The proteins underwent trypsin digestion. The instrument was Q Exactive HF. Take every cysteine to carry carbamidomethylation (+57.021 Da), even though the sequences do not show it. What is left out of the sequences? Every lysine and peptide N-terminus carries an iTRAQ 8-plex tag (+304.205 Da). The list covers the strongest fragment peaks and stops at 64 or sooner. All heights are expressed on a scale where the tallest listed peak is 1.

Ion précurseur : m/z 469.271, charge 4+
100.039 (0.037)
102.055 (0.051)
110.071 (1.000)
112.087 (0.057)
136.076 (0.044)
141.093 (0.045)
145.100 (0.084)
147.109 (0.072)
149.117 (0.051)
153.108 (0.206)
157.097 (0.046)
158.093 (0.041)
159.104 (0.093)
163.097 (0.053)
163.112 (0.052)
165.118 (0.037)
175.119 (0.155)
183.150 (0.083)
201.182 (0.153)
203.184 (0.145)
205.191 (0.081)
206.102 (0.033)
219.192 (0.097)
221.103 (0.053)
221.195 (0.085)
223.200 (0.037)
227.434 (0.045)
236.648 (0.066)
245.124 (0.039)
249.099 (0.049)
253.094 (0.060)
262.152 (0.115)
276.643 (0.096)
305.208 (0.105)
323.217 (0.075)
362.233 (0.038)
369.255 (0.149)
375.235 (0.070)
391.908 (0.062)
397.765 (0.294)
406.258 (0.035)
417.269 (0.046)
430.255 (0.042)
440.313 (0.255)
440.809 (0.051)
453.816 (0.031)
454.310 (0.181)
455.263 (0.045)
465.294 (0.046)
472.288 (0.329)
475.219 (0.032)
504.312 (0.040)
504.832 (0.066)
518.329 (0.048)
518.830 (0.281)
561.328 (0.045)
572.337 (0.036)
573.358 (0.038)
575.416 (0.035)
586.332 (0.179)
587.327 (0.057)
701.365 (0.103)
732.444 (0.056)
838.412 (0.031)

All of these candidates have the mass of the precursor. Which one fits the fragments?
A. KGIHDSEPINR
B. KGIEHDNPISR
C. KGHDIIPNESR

Select B (KGIEHDNPISR).

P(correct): 0.99
Identified fragments: 110.071 = Imm-H; 472.288 = y4; 397.765 = b2^2+; 518.830 = b4^2+; 454.310 = b3^2+; 586.332 = y5; 175.119 = y1; 369.255 = b1^2+; 262.152 = y2; 701.365 = y6; 375.235 = y3; 236.648 = y4^2+; 391.908 = b5^3+; 253.094 = internal-HD; 112.087 = Imm-R-17; 102.055 = Imm-E; 455.263 = y4-17; 430.255 = b6^3+; 158.093 = y1-17; 245.124 = y2-17; 475.219 = y8-18^2+; 838.412 = y7